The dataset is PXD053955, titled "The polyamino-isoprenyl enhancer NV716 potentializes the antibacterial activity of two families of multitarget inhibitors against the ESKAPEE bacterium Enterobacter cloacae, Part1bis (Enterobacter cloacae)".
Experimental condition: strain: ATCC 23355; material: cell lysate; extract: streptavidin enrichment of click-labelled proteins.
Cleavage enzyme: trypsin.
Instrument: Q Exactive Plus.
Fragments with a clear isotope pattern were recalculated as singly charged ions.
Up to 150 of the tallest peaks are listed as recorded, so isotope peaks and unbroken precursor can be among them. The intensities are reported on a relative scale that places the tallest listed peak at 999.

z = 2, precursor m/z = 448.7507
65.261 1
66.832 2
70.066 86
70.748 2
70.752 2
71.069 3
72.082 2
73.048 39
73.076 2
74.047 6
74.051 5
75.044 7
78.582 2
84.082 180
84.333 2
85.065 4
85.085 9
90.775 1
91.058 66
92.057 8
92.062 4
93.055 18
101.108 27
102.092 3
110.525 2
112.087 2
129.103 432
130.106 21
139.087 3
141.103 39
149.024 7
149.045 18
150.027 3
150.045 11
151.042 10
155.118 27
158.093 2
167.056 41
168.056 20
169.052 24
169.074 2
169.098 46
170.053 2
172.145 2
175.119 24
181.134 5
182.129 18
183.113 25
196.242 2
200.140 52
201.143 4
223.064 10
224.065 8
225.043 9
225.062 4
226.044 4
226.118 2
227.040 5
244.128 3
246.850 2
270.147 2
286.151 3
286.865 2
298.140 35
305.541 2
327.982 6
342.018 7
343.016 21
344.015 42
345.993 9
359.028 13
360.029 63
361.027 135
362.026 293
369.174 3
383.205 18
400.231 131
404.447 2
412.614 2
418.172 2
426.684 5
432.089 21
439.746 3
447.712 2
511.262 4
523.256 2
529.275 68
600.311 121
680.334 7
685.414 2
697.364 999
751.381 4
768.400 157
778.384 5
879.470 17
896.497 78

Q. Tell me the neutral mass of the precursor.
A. 895.487 Da; that is (m/z − 1.00728) times 2.

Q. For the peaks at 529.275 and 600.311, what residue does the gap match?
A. The step is 71.036; alanine (A) has residue mass 71.037 and matches it.

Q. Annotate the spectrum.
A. 175.119 y1 +R, 400.231 y3 +PQ, 529.275 y4 +E, 600.311 y5 +A, 697.364 y6 +P, 768.400 y7 +A, 200.140 b2 +KA, 158.093 y1-NH3, 286.151 y2-NH3, 383.205 y3-NH3, 511.262 y4-H2O, 680.334 y6-NH3, 751.381 y7-NH3, 182.129 b2-H2O, 183.113 b2-NH3, 101.108 a1, 172.145 a2, 439.746 prec-H2O^2+, 896.497 prec, 141.103 internal AP-CO, 169.098 internal AP, 226.118 internal PQ, 298.140 internal PAE, 523.256 internal PAEPQ, 70.066 immonium P, 84.082 immonium K-NH3, 112.087 immonium R-NH3, 71.069 immonium P M+1, 85.085 immonium K-NH3 M+1, 201.143 b2 M+1

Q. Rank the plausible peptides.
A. KAPAEPQR (0.99)

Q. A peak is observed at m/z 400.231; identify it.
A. m/z 400.231 is y3: the last 3 residues (PQR), charge 1+.

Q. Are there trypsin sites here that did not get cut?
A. No cut occurred after K1, so the count is 1.

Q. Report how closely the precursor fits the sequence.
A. The theoretical value, m/z 448.7511, yields a relative error of -0.8 ppm.